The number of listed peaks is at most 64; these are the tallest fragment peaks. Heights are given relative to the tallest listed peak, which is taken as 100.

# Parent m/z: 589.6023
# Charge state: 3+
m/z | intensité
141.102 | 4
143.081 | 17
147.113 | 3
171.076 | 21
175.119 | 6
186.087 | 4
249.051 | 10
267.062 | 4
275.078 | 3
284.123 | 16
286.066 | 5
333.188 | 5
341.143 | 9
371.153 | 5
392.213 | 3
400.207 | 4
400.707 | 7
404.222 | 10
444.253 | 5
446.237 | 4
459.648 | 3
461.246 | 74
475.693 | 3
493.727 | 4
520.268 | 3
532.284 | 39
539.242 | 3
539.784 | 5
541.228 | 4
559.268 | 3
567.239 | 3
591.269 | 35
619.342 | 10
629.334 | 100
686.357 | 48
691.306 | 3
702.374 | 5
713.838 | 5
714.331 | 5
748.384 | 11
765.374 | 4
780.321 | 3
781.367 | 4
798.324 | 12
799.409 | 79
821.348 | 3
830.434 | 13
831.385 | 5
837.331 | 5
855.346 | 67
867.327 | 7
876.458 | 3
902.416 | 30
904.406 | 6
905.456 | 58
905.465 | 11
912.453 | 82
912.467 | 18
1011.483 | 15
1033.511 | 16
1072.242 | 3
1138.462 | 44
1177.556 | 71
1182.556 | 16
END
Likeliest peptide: GP(ox)P(ox)GP(ox)P(ox)GSSGP(ox)P(ox)GPAGATGR
Probability correct: 70%
Neutral mass: 1765.785 Da
Fragment matches: 143.081 is a2, 171.076 is b2, 175.119 is y1, 284.123 is b3, 333.188 is y3, 341.143 is b4, 371.153 is int P(ox)P(ox)GS, 400.207 is y9(2+), 404.222 is y4, 461.246 is y5, 532.284 is y6, 539.242 is a6, 541.228 is int P(ox)GP(ox)P(ox)GS, 567.239 is b6, 629.334 is y7, 686.357 is y8, 780.321 is b9-H2O, 798.324 is b9, 799.409 is y9, 837.331 is b10-H2O, 855.346 is b10, 912.453 is y10, 1138.462 is b13, 1182.556 is y14-H2O

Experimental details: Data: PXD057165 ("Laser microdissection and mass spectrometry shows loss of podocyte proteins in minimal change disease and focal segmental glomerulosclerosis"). Sample source (organism): Homo sapiens. Experimental condition: material: kidney glomeruli (laser-microdissected, FFPE biopsy); clinical group: minimal change disease. Peptides were produced with trypsin as the protease. The experiment used Q Exactive as its mass spectrometer.